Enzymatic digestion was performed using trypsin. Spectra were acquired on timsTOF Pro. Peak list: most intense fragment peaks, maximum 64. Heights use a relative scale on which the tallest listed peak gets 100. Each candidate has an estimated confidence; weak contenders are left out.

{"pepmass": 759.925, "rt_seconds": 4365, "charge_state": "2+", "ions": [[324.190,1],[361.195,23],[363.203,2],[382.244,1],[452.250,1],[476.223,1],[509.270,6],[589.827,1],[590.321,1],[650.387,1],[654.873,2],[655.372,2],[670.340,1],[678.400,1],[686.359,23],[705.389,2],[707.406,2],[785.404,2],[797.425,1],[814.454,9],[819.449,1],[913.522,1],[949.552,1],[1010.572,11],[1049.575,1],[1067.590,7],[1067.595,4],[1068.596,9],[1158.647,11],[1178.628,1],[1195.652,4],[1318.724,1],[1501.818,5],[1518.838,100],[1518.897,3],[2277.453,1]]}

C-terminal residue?
R (arginine).

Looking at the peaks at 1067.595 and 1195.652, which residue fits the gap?
The gap amounts to 128.057; the matching residue is glutamine (Q) at residue mass 128.059.

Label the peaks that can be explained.
m/z 361.195: y2 +WR
m/z 476.223: y3 +D
m/z 686.359: y5 +PL
m/z 814.454: y6 +K
m/z 913.522: y7 +V
m/z 1010.572: y8 +P
m/z 1067.595: y9 +G
m/z 1195.652: y10 +Q
m/z 654.873: y11++ +L
m/z 324.190: b3 +[Gln->pyro-Glu]-QVL
m/z 452.250: b4 +Q
m/z 509.270: b5 +G
m/z 705.389: b7 +PV
m/z 1158.647: b11
m/z 797.425: y6-NH3
m/z 1049.575: y9-H2O
m/z 1178.628: y10-NH3
m/z 1518.838: prec
m/z 382.244: internal GPVK
m/z 650.387: internal PVKPLD
m/z 655.372: y11++ iso1

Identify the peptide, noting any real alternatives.
[Gln->pyro-Glu]-QVLQGPVKPLDWR, probability 99%